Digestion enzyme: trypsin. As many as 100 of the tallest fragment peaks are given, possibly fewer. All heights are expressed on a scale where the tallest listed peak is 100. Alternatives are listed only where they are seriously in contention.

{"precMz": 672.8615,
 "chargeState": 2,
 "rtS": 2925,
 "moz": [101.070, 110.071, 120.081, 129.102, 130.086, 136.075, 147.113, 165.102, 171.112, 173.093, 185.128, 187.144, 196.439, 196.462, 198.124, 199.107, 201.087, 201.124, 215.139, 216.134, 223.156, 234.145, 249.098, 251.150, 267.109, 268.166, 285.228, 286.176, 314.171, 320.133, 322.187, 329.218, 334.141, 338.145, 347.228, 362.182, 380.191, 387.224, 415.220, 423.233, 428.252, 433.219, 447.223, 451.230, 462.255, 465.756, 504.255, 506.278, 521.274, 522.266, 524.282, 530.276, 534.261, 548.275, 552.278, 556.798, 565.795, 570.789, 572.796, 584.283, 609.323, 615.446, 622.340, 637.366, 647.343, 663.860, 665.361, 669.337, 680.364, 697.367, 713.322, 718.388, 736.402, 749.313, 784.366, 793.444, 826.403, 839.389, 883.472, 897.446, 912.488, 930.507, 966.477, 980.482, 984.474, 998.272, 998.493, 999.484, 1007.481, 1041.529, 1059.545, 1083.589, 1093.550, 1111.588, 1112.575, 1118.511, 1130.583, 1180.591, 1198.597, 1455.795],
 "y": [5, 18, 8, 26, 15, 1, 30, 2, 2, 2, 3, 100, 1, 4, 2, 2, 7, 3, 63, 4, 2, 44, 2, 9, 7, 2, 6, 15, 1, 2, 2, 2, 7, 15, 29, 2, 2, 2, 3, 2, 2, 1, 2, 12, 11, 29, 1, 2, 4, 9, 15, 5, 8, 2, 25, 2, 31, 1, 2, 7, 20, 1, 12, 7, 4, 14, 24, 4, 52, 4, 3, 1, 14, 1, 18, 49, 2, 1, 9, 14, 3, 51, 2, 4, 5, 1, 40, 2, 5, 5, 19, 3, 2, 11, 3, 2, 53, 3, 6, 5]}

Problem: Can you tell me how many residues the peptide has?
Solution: 12 residues long.

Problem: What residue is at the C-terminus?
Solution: Lysine, i.e. K.

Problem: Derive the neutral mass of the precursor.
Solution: Mass (neutral) 1343.708 Da, computed as (m/z − 1.00728) × 2.

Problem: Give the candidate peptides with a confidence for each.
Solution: TLAEHLAFDLSK - 99%

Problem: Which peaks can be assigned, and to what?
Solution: imm H = 110.07, imm F = 120.08, y1-H2O+ = 129.10, y1-NH3+ = 130.09, y1+ = 147.11, internal AE-CO = 173.09, internal LA = 185.13, a2+ = 187.14, internal AE = 201.09, internal LS = 201.12, b2+ = 215.14, y2-H2O+ = 216.13, internal HL-CO = 223.16, y2+ = 234.15, internal EH-H2O = 249.10, internal HL = 251.15, internal EH = 267.11, b3-H2O+ = 268.17, b3+ = 286.18, internal LAE = 314.17, internal AEH-H2O = 320.13, internal HLA = 322.19, y3-H2O+ = 329.22, internal AFD = 334.14, internal AEH = 338.15, y3+ = 347.23, internal EHL-H2O = 362.18, internal EHL = 380.19, a4+ = 387.22, b4+ = 415.22, internal LAFD = 447.22, internal LAEH = 451.23, y4+ = 462.26, y8++ = 465.76, y9-H2O++ = 521.27, a5+ = 524.28, y9++ = 530.28, b5-H2O+ = 534.26, b5+ = 552.28, y10++ = 565.80, y5+ = 609.32, y11++ = 622.34, a6+ = 637.37, p-H2O++ = 663.86, b6+ = 665.36, y6+ = 680.36, b7-H2O+ = 718.39, b7+ = 736.40, y7+ = 793.44, b8+ = 883.47, y8-H2O+ = 912.49, y8+ = 930.51, b9-H2O+ = 980.48, b9+ = 998.49, y9-H2O+ = 1041.53, y9+ = 1059.55, y10-H2O+ = 1112.58, y10+ = 1130.58, b11-H2O+ = 1180.59

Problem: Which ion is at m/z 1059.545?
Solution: For m/z 1059.545, the assignment is y9+: the last 9 residues (EHLAFDLSK), charge 1+.

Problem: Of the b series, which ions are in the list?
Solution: b2, b3, b4, b5, b6, b7, b8 and b9.

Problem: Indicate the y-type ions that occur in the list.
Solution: y1, y2, y3, y4, y5, y6, y7, y8, y9, y10 and y11.